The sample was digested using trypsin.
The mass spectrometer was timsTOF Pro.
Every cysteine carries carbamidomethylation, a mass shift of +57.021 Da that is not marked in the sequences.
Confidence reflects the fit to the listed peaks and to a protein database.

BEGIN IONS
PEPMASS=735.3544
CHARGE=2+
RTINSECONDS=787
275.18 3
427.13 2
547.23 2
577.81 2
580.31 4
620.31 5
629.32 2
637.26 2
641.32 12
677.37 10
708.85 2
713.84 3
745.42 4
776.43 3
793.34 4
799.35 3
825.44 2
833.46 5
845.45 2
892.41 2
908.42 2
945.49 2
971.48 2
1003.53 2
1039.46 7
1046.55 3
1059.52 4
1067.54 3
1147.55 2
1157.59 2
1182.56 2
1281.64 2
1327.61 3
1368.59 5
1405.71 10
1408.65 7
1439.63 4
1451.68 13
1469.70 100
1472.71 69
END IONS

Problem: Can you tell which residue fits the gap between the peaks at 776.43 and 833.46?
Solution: The gap equals 57.03 and corresponds to glycine (G), which has a residue mass of 57.02.

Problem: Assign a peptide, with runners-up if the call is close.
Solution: TSVDSM(+15.99)GVVM(+15.99)GVQK
How sure: high

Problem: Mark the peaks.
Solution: b6+ at 637.26 | y12++ at 641.32 | y6+ at 677.37 | y7+ at 776.43 | b8+ at 793.34 | y8+ at 833.46 | b9+ at 892.41 | y10-CH4SO+ at 1003.53 | b10+ at 1039.46 | y10+ at 1067.54 | y11+ at 1182.56 | y12+ at 1281.64 | precursor+ at 1469.70

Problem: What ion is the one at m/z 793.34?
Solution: mz=793.34; ion=b8+; description=the first 8 residues (TSVDSMGV), charge 1+

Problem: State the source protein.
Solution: START domain-containing protein (AM587_10012155, A0A0W8C359), residues 448 to 461; the same sequence is also encoded elsewhere (other genes: 2).

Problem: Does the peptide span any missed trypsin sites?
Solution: The peptide contains none.

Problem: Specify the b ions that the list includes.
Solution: b6, b8, b9 and b10.